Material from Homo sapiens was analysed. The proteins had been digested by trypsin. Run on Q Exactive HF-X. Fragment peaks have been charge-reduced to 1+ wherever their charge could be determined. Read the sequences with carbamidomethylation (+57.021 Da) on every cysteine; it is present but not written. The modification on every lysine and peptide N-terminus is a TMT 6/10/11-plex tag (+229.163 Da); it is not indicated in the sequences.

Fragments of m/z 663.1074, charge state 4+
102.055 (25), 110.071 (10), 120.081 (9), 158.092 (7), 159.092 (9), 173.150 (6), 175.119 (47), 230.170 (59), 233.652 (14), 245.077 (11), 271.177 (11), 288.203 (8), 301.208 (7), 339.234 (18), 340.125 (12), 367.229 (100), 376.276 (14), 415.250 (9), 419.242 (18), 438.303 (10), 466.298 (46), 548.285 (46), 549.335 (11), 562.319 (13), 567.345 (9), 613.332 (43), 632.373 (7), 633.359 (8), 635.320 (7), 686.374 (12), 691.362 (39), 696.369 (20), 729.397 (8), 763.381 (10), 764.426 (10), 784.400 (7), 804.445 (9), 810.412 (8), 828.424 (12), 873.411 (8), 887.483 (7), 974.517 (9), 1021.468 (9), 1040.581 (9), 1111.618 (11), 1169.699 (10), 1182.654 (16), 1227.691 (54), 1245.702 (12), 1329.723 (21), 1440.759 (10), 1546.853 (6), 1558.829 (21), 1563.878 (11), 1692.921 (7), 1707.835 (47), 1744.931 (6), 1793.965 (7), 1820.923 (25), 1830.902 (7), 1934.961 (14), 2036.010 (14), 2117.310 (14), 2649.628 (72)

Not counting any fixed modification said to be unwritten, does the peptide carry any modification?
No, none.

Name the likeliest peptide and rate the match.
- ANFELTSVTQFAAHQENKR (very high, 99%)

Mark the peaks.
E immonium = 102.055; H immonium = 110.071; F immonium = 120.081; y1-NH3 = 158.092; y1 = 175.119; intact tag = 230.170; b1 = 301.208; b2 = 415.250; b3 = 562.319; b4 = 691.362; y10²⁺ = 729.397; b5 = 804.445; b6-H2O = 887.483; b7-H2O = 974.517; y6 = 1040.581; y7 = 1111.618; y8 = 1182.654; y9 = 1329.723; y10-NH3 = 1440.759; y11 = 1558.829; y13 = 1744.931

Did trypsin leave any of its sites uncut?
1, C-terminal to K18.

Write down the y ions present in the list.
y1, y6, y7, y8, y9, y10, y11 and y13.